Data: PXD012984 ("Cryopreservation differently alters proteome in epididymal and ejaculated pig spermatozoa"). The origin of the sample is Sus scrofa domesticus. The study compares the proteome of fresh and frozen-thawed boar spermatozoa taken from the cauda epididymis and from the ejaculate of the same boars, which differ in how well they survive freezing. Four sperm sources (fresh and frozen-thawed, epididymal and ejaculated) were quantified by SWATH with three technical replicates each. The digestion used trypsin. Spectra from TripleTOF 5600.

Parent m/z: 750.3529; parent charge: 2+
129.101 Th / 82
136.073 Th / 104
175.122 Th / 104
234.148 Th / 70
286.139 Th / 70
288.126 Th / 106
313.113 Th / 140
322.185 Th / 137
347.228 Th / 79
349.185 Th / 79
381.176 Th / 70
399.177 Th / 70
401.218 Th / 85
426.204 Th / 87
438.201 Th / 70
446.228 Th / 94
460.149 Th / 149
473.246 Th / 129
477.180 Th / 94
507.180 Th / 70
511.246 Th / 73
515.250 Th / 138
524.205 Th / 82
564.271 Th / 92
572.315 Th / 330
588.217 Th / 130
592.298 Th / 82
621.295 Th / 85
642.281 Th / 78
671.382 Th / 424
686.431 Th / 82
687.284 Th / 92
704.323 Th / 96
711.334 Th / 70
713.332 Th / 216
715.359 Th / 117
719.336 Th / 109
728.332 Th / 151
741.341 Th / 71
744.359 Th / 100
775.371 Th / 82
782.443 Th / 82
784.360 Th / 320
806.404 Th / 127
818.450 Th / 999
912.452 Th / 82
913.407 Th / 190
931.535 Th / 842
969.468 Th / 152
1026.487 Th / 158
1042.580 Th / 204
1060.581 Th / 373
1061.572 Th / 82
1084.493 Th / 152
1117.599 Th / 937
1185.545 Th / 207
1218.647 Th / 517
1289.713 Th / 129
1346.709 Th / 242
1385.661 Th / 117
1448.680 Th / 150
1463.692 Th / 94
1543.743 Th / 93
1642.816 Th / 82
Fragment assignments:
mz,ion
175.122,y(1) +R
322.185,y(2) +F
621.295,y(5) +SPD
784.360,y(6) +Y
913.407,y(7) +E
1026.487,y(8) +I
564.271,y(9)^2+ +T
286.139,b(3) +LGD
741.341,prec-H2O^2+
136.073,immonium Y
Rank 1: LGDSTIEYSPDFR (prob. 90%)
Elemental formula: C66H98N16O24 | Theoretical neutral mass: 1498.6940 Da | Precursor error: -1.8 ppm | Bonds covered: 8 of 12 | Order not shown by the fragments: L1-D3, S9-D11